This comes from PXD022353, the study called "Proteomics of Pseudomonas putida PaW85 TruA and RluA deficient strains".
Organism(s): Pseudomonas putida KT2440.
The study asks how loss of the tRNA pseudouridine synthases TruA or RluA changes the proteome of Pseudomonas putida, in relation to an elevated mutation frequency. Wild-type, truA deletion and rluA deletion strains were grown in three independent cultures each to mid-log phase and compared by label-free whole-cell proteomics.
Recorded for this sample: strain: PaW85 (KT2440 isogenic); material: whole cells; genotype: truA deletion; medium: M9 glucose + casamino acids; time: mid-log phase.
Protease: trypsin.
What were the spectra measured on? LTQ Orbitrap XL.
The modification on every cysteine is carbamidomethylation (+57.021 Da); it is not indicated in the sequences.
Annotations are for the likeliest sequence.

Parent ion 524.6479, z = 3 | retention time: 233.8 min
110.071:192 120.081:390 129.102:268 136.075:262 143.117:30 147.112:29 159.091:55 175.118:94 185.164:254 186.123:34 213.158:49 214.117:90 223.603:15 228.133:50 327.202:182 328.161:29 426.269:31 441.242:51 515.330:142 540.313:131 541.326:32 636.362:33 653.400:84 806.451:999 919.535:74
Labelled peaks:
| m/z | ion |
|---|---|
| 120.08 | F immonium |
| 175.12 | y1 |
| 185.16 | a2 |
| 186.12 | int. NV-CO |
| 213.16 | b2 |
| 214.12 | int. NV |
| 228.13 | int. IN |
| 327.20 | b3 |
| 328.16 | int. NVN |
| 426.27 | b4 |
| 441.24 | int. INVN |
| 515.33 | y4 |
| 540.31 | b5 |
| 653.40 | b6 |
| 806.45 | y7 |
| 919.54 | y8 |
Assignment: VINVNLIGSFNLLR
Certainty: 70%
Other candidates: VINVNLLGSFNLLR, 30%
Precursor neutral mass: 1570.922 Da